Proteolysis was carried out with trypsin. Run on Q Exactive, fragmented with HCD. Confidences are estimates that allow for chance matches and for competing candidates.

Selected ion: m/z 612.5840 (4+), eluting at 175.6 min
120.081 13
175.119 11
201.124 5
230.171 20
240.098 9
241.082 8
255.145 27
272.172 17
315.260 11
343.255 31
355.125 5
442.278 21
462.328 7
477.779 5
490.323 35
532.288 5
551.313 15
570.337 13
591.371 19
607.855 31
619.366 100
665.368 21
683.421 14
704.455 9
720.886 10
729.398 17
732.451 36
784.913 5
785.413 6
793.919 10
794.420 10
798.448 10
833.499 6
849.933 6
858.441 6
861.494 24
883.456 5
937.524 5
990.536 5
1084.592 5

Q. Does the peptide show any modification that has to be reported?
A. Yes. To report: a TMT 6/10/11-plex tag on the N-terminus.

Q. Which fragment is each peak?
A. y1 = 175.119 | y2 = 272.172 | y4 = 442.278 | y5 = 570.337 | y6 = 683.421 | y7 = 798.448 | y8++ = 477.779 | y9++ = 551.313 | y10++ = 607.855 | y11++ = 665.368 | y12++ = 729.398 | y13++ = 793.919 | y14++ = 858.441 | b1 = 343.255 | b2 = 490.323 | b3 = 619.366 | b4 = 732.451 | b5 = 861.494 | b6 = 990.536 | y2-NH3 = 255.145 | y8-NH3 = 937.524 | y9-NH3 = 1084.592 | y12-NH3++ = 720.886 | y13-H2O++ = 784.913 | y13-NH3++ = 785.413 | y14-NH3++ = 849.933 | a1 = 315.260 | a2 = 462.328 | a3 = 591.371 | a4 = 704.455 | a5 = 833.499 | int DLFR = 532.288 | immonium F = 120.081 | tag ion = 230.171 | y13++ iso1 = 794.420

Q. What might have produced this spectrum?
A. [TMT6plex]-LFELEEQDLFRDIQGLPR
Chance of being right: 0.99

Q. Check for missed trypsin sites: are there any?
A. Yes, 1; the enzyme did not cut after R11.